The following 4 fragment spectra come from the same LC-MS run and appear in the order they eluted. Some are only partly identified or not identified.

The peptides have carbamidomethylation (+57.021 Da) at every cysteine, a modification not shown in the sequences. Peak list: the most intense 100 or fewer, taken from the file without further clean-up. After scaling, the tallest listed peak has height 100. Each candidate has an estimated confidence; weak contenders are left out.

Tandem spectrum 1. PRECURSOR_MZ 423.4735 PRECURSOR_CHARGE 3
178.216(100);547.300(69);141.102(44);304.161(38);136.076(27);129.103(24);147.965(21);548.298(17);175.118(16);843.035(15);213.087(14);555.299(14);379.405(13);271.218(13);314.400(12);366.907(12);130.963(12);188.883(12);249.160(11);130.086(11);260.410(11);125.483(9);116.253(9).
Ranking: not identified

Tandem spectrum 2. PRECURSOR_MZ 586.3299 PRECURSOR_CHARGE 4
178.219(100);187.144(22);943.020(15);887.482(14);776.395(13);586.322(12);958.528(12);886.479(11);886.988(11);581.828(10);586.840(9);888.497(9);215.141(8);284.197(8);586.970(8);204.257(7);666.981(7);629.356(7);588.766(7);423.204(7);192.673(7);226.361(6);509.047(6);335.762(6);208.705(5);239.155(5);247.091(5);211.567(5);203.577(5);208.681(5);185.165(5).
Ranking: unassigned

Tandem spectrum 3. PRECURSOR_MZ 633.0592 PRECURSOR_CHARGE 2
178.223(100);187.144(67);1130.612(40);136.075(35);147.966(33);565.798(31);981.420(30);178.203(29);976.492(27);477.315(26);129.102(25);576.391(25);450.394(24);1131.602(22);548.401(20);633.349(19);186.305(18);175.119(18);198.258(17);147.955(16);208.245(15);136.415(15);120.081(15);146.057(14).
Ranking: unknown

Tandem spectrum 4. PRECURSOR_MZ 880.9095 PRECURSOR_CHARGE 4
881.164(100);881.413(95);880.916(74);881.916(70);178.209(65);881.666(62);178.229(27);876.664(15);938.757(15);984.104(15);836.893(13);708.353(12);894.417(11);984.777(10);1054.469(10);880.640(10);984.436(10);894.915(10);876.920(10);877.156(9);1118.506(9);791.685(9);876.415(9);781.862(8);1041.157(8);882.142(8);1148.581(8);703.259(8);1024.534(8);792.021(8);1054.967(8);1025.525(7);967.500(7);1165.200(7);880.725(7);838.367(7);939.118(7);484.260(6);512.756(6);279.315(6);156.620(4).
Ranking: no reliable match

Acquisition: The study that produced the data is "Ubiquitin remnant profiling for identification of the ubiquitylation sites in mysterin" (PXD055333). Species sampled: Homo sapiens. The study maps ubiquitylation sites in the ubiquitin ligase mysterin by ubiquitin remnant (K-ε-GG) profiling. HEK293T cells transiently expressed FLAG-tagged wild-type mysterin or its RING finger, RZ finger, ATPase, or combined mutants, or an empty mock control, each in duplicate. The sample: strain: HEK293T; material: cells; extract: K-ε-GG ubiquitin remnant peptide enrichment. Protease for the digest: trypsin. Acquisition: HCD on Orbitrap Fusion Lumos.